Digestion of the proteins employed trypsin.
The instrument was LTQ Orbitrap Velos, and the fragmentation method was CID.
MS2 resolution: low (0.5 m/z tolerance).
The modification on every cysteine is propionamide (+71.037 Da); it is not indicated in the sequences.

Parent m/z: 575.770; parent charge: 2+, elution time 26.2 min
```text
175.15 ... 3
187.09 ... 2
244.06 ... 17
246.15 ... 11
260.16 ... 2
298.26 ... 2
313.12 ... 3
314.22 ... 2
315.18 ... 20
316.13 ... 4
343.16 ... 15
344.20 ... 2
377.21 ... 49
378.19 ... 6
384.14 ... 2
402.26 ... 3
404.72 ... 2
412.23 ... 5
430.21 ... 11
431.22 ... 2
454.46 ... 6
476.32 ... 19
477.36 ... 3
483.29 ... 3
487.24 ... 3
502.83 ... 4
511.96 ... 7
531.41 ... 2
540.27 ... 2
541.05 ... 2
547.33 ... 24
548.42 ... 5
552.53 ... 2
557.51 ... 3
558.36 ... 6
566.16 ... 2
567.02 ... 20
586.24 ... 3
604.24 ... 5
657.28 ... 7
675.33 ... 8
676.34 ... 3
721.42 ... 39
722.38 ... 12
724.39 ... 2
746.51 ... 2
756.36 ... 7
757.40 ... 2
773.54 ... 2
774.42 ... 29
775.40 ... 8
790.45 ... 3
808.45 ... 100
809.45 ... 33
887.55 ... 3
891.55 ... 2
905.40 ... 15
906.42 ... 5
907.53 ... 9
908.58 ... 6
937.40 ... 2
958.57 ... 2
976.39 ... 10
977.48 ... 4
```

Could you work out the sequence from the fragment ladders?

For the precursor at m/z 575.770 in charge state 2+, the neutral mass is 1149.525 Da.

y ladder from the C-terminus, baseline water + proton = 19.018:
y1 175.15: +156.13 = R
y2 246.15: +71.00 = A
y3 377.21: +131.06 = M
y4 476.32: +99.11 = V
y5 547.33: +71.01 = A
y6 721.42: +174.09 = C(+71.04)
y7 808.45: +87.03 = S
y8 907.53: +99.08 = V
Last y ion to whole peptide (MH+): 243.00 = a gap consistent with D + K/Q, or E + N, or G + W, or R + S

Starting from a proton (1.007), the b series reads from the N-terminus:
b? 244.06: +243.05 = a gap consistent with D + K/Q, or E + N, or G + W, or R + S
b? 343.16: +99.10 = V
b? 430.21: +87.05 = S
b? 604.24: +174.03 = C(+71.04)
b? 675.33: +71.09 = A
b? 774.42: +99.09 = V
b? 905.40: +130.98 = M
b? 976.39: +70.99 = A
The whole peptide (MH+ - H2O) lies 156.13 above the last b ion, matching R

What the steps support is [243.05]VSCAVMAR; they leave the rest open.

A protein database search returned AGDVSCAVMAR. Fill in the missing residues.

AGD accounts for the 243.05 gap (calc. 243.086).
Total: 1149.527 Da calculated, 1149.525 Da from the precursor.

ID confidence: confident
Fragment ions: 175.15 [y(1)]; 244.06 [b(3)]; 246.15 [y(2)]; 315.18 [a(4)]; 343.16 [b(4)]; 377.21 [y(3)]; 378.19 [y(3) M+1]; 402.26 [a(5)]; 412.23 [b(5)-H2O]; 430.21 [b(5)]; 431.22 [b(5) M+1]; 476.32 [y(4)]; 477.36 [y(4) M+1]; 511.96 [y(9)^2+]; 540.27 [y(10)^2+]; 547.33 [y(5)]; 548.42 [y(5) M+1]; 567.02 [prec-H2O^2+]; 586.24 [b(6)-H2O]; 604.24 [b(6)]; 657.28 [b(7)-H2O]; 675.33 [b(7)]; 676.34 [b(7) M+1]; 721.42 [y(6)]; 722.38 [y(6) M+1]; 756.36 [b(8)-H2O]; 757.40 [b(8)-H2O M+1]; 774.42 [b(8)]; 775.40 [b(8) M+1]; 790.45 [y(7)-H2O]; 808.45 [y(7)]; 809.45 [y(7) M+1]; 905.40 [b(9)]; 906.42 [b(9) M+1]; 907.53 [y(8)]; 908.58 [y(8) M+1]; 976.39 [b(10)]; 977.48 [b(10) M+1]